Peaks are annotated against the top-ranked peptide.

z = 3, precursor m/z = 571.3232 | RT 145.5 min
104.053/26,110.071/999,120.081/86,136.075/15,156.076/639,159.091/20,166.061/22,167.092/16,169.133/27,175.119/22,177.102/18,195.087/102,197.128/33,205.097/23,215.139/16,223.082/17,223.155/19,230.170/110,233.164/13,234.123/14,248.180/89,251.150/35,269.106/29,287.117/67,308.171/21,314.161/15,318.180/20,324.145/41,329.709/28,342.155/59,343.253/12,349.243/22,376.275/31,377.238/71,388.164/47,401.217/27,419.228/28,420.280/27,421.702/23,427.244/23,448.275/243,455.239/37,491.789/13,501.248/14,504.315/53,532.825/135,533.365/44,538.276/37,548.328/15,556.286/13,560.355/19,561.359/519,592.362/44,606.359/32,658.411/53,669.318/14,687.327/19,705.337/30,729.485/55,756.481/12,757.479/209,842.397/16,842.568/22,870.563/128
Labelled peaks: 104.053 imm. M; 110.071 imm. H; 120.081 imm. F; 156.076 y1; 167.092 HG-CO internal; 169.133 PV-CO internal; 177.102 GF-CO internal; 195.087 HG internal; 197.128 PV internal; 205.097 GF internal; 215.139 IT internal; 223.155 LH-CO internal; 230.170 whole tag; 251.150 LH internal; 269.106 y2-H2O; 287.117 y2; 308.171 LHG internal; 318.180 GFI internal; 342.155 HGF internal; 349.243 a1; 377.238 b1; 388.164 y3; 419.228 GFIT internal; 420.280 a2; 421.702 y7^2; 448.275 b2; 455.239 LHGF internal; 501.248 y4; 504.315 b7^2; 532.825 b8^2; 533.365 a3; 561.359 b3; 606.359 b9^2; 658.411 b4; 687.327 y6-H2O; 705.337 y6; 729.485 a5; 757.479 b5; 842.397 y7; 842.568 a6; 870.563 b6
Top candidate: (+229.16)-FALPVLHGFITMH
How sure: 99%
Other contenders: none in contention
Mods: a TMT 6/10/11-plex tag on the N-terminus
Elemental formula: C80[13C]4H127N18[15N]O17S
Theoretical neutral mass: 1710.9483 Da
Explained intensity: 88%
Cleavages seen: 12 of 12
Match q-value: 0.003
Species: Mus musculus
Peptide ends: one end was not made by the enzyme

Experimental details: Sample origin: Mus musculus. Sample details: material: primary lung fibroblasts; tmt channels: control, hypoosmotic, hyperosmotic, low temperature, high temperature (duplicates) mixed in one run. The proteins underwent trypsin digestion. Fragmentation by HCD; spectra measured on Q Exactive.